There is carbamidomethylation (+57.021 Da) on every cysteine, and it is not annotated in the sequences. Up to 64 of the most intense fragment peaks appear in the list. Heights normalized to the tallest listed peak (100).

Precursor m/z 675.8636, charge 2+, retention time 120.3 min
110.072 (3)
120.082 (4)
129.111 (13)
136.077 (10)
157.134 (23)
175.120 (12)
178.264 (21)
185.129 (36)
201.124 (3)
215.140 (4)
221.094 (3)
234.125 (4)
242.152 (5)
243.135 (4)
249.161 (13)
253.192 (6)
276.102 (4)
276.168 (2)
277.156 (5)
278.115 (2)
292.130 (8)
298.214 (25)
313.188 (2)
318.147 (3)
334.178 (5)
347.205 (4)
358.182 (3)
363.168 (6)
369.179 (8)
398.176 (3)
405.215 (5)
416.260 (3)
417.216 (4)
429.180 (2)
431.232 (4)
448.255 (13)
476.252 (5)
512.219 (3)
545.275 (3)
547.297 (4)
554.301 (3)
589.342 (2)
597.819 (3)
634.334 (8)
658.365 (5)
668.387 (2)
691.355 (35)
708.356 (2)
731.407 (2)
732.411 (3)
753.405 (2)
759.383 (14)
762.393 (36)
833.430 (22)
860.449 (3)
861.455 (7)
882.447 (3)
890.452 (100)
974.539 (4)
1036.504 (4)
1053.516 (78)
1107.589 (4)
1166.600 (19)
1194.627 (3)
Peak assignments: 175.120 y1 | 276.168 y2 | 347.205 y3 | 448.255 y4 | 634.334 y5 | 691.355 y6 | 762.393 y7 | 833.430 y8 | 417.216 y8++ | 890.452 y9 | 1053.516 y10 | 1166.600 y11 | 185.129 b2 | 298.214 b3 | 589.342 b6 | 431.232 y4-NH3 | 157.134 a2 | 221.094 internal YG | 249.161 internal LY-CO | 277.156 internal LY | 292.130 internal YGA | 334.178 internal LYG | 363.168 internal YGAA | 405.215 internal LYGA | 136.077 Y immonium
Proposed peptides:
1. ALLYGAAGWTATR (confidence 0.99)
Modifications: none
Chemical formula: C62H95N17O17
Calculated monoisotopic mass: 1349.7092 Da
Backbone bonds with an ion: 11 of 12
Protein: Outer membrane protein (ropB2, Q2K636)
Position in protein: 128-140
Order not shown by the fragments: A1-L2

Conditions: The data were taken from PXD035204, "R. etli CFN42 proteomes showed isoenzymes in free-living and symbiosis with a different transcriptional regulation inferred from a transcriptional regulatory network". Species: Rhizobium etli CFN 42. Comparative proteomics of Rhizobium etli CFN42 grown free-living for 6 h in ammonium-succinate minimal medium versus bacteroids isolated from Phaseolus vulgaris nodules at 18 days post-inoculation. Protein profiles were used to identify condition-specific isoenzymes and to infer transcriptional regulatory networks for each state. Sample conditions: strain: CFN42; material: bacteroids from root nodules; setting: symbiosis with Phaseolus vulgaris; time: 18 days post-inoculation. Digestion protease: trypsin. Measured on LTQ (HCD).